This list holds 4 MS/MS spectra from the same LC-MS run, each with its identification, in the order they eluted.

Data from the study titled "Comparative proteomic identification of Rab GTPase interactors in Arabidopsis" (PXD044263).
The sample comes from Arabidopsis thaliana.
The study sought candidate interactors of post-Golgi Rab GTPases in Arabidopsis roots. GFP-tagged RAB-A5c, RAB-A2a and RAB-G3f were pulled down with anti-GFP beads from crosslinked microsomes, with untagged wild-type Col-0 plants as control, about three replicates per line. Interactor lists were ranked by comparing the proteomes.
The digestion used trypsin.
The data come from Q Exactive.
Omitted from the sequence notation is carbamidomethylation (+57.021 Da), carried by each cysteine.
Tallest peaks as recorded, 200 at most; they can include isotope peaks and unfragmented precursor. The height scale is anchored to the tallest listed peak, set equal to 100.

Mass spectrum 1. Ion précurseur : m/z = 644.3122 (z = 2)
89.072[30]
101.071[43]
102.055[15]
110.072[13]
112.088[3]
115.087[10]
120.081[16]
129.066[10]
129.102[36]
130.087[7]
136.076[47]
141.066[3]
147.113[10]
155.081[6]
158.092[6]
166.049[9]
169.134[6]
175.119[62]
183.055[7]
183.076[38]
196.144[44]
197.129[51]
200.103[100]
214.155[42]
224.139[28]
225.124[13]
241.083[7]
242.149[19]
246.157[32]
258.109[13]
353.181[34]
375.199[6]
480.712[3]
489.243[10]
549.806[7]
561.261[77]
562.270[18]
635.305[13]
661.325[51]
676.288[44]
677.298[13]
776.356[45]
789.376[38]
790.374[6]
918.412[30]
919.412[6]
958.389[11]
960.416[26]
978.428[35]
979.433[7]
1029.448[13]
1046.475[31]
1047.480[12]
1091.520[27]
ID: QLQELDGEEAR
Estimated confidence: confident, 99%
Peak identities: a1 at 101.071, imm E at 102.055, imm R-17 at 112.088, y1-17 at 158.092, y1 at 175.119, a2 at 214.155, b2-18 at 224.139, b2-17 at 225.124, b2 at 242.149, y2 at 246.157, int. QE at 258.109, b3-17 at 353.181, y3 at 375.199, y5 at 561.261, y5+i at 562.270, precursor-18(2+) at 635.305, y6 at 676.288, y6+i at 677.298, y7 at 789.376, y7+i at 790.374, y8 at 918.412, y8+i at 919.412, y9-17 at 1029.448, y9 at 1046.475, y9+i at 1047.480

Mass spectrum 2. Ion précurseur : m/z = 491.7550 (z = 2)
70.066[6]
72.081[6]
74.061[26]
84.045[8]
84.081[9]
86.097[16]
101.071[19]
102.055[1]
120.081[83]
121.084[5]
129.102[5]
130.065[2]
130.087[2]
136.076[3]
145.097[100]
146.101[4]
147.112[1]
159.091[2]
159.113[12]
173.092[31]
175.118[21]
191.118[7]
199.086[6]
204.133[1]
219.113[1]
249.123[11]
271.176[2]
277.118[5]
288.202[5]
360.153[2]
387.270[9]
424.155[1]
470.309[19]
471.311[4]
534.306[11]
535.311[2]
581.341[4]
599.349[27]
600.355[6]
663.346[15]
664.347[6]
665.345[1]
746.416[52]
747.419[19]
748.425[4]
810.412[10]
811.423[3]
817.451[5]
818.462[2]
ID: TAFEM[+15.9949]VIR
Estimated confidence: confident, 99%
Peak identities: imm V at 72.081, a1 at 74.061, imm E-18 at 84.045, imm L/I at 86.097, imm E at 102.055, imm F at 120.081, imm F+i at 121.084, a2 at 145.097, a2+i at 146.101, b2 at 173.092, y1 at 175.118, int. AF-28 at 191.118, int. AF at 219.113, int. FE-28 at 249.123, y2-17 at 271.176, int. FE at 277.118, y2 at 288.202, y3 at 387.270, int. FEM[+15.9949] at 424.155, y4-64 at 470.309, y4-64+i at 471.311, y4 at 534.306, y4+i at 535.311, y5-64 at 599.349, y5-64+i at 600.355, y5 at 663.346, y5+i at 664.347, y5+2i at 665.345, y6-64 at 746.416, y6-64+i at 747.419, y6-64+2i at 748.425, y6 at 810.412, y7-64 at 817.451, y7-64+i at 818.462

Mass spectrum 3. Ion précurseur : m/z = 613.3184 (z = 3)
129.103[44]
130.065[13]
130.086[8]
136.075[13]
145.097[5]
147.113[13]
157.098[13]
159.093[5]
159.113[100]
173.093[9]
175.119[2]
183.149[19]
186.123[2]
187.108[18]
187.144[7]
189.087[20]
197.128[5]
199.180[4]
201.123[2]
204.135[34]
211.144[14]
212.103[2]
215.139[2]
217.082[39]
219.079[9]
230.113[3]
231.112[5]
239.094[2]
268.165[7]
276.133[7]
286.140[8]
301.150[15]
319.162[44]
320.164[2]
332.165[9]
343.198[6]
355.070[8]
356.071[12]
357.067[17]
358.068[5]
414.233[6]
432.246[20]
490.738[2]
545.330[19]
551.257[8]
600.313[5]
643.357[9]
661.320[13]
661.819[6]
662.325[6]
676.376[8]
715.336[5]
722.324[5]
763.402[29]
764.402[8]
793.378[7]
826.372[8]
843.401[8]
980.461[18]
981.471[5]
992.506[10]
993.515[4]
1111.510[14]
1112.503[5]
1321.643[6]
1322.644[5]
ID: ATIGVEFQTQSMLIDGK
Estimated confidence: confident, 99%
Peak identities: y1-18 at 129.103, y1-17 at 130.086, a2 at 145.097, y1 at 147.113, b2 at 173.093, y2-18 at 186.123, y2-17 at 187.108, y2 at 204.135, b3-18 at 268.165, int. GVE at 286.140, y3-18 at 301.150, y3 at 319.162, y3+i at 320.164, int. SML at 332.165, b4 at 343.198, y4-18 at 414.233, y4 at 432.246, y5 at 545.330, y6 at 676.376, y7 at 763.402, y7+i at 764.402, y9 at 992.506, y9+i at 993.515

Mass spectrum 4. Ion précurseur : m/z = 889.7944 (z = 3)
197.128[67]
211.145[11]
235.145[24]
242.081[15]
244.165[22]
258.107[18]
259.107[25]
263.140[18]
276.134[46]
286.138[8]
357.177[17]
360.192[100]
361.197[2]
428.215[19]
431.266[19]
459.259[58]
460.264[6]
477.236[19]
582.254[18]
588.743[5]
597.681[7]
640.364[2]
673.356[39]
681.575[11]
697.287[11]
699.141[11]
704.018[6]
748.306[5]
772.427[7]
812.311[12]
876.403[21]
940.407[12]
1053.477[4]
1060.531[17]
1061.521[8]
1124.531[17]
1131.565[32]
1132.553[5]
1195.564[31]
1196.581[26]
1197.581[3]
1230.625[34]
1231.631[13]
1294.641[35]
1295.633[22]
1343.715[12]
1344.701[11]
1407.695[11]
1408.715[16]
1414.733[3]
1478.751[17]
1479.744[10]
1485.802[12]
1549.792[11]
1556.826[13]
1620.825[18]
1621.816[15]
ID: FQPVYVVDVAAAIVAALKDDGSSM[+15.9949]GK
Estimated confidence: confident, 99%
Peak identities: b2-17 at 259.107, b2 at 276.134, int. DVA at 286.138, int. DVAA at 357.177, int. PVY at 360.192, int. PVY+i at 361.197, int. PVYV at 459.259, int. PVYV+i at 460.264, int. YVVD at 477.236, y6 at 582.254, int. PVYVVD at 673.356, y7 at 697.287, y8 at 812.311, y9-64 at 876.403, y9 at 940.407, y10 at 1053.477, y11-64 at 1060.531, y11 at 1124.531, y12-64 at 1131.565, y12 at 1195.564, y13 at 1294.641, y14-64 at 1343.715, y15 at 1478.751, y15+i at 1479.744, y16-64 at 1485.802, y16 at 1549.792, y17-64 at 1556.826, y17 at 1620.825, y17+i at 1621.816